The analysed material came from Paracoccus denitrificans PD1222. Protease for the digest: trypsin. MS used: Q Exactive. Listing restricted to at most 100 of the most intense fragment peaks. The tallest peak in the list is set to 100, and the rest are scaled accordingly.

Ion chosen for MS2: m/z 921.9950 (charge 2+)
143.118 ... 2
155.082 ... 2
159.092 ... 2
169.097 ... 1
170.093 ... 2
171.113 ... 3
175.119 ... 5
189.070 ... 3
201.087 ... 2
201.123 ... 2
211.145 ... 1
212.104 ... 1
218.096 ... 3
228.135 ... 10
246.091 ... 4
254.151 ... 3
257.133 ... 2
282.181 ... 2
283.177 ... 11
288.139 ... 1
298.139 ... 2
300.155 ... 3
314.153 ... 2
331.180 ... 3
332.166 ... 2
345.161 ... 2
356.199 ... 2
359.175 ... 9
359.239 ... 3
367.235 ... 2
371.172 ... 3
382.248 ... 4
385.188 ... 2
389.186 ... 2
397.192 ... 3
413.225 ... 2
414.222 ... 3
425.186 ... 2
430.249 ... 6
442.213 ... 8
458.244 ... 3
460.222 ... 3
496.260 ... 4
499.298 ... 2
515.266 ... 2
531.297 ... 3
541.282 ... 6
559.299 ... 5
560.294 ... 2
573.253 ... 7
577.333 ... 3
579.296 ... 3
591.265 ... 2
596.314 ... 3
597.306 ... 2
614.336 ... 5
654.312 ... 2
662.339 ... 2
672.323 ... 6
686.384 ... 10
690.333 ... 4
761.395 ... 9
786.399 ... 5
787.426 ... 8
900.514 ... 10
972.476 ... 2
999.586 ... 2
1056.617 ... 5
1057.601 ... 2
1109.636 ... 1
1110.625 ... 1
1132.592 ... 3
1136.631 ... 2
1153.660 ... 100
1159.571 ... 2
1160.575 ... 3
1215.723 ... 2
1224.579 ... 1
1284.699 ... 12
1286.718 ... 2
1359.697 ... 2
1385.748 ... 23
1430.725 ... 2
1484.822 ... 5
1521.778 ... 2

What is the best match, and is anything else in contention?
GLGMVTMPGVLTPTEALR
Conf.: 99%
Next best: none in contention

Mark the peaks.
175.119 y(1), 359.239 y(3), 686.384 y(6), 787.426 y(7), 900.514 y(8), 999.586 y(9), 1056.617 y(10), 1153.660 y(11), 577.333 y(11)(2+), 1284.699 y(12), 1385.748 y(13), 1484.822 y(14), 171.113 b(2), 228.135 b(3), 359.175 b(4), 458.244 b(5), 690.333 b(7), 1136.631 y(11)-NH3, 541.282 b(6)-H2O, 672.323 b(7)-H2O, 143.118 a(2), 331.180 a(4), 430.249 a(5), 662.339 a(7), 155.082 int PG, 189.070 int GM, 201.087 int EA, 201.123 int VT, 254.151 int PGV, 288.139 int GMV, 300.155 int TPT, 314.153 int MVT-H2O, 332.166 int MVT, 367.235 int PGVL, 385.188 int MPGV, 389.186 int GMVT

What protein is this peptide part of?
2-keto-3-deoxy-phosphogalactonate aldolase (Pden_4930, A1BBU6), residues 109 to 126.

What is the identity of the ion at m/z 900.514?
The m/z 900.514 peak is y(8), meaning the last 8 residues (LTPTEALR), charge 1+.